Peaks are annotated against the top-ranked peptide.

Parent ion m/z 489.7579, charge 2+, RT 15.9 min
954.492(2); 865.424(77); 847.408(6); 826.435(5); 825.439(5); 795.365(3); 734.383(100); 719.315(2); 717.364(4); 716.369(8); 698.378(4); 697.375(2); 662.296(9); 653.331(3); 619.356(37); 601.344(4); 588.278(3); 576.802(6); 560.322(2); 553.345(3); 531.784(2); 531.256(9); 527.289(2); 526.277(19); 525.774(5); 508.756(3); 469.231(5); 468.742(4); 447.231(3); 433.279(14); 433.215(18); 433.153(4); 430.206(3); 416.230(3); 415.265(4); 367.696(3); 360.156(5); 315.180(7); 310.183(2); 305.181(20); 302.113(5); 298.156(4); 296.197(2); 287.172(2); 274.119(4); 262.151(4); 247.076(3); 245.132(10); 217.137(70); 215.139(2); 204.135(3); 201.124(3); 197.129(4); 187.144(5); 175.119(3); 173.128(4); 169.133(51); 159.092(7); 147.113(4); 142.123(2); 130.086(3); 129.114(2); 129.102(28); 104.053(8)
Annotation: [(147.113, "y1 +K"), (204.135, "y2 +G"), (305.181, "y3 +T"), (433.279, "y4 +K"), (619.356, "y5 +W"), (310.183, "y5^2"), (734.383, "y6 +D"), (367.696, "y6^2"), (865.424, "y7 +M"), (433.215, "y7^2"), (245.132, "b2 +IM"), (360.156, "b3 +D"), (129.102, "y1-H2O"), (130.086, "y1-NH3"), (287.172, "y3-H2O"), (415.265, "y4-H2O"), (601.344, "y5-H2O"), (716.369, "y6-H2O"), (717.364, "y6-NH3"), (847.408, "y7-H2O"), (217.137, "a2"), (247.076, "int(MD)"), (274.119, "int(DW-CO)"), (302.113, "int(DW)"), (315.180, "int(WK)"), (416.230, "int(WKT)"), (430.206, "int(DWK)"), (433.153, "int(MDW)"), (531.256, "int(DWKT)"), (104.053, "imm(M)"), (159.092, "imm(W)")]
Top hit: IMDWKTGK [confident]
Molecular formula: C44H71N11O12S
Theoretical neutral mass: 977.5004 Da
Error: +0.8 ppm
Cleavages seen: 7 of 7
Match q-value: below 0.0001

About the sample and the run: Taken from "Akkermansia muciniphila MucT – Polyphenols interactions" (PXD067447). In terms of species, the sample is from Akkermansia muciniphila ATCC BAA-835. Experimental condition: strain: MucT (ATCC BAA-835); material: cells; medium: basal medium; treatment: vehicle control; time: 21 h. Protease for the digest: trypsin. Note that the data were acquired on Orbitrap Exploris 480 with HCD fragmentation.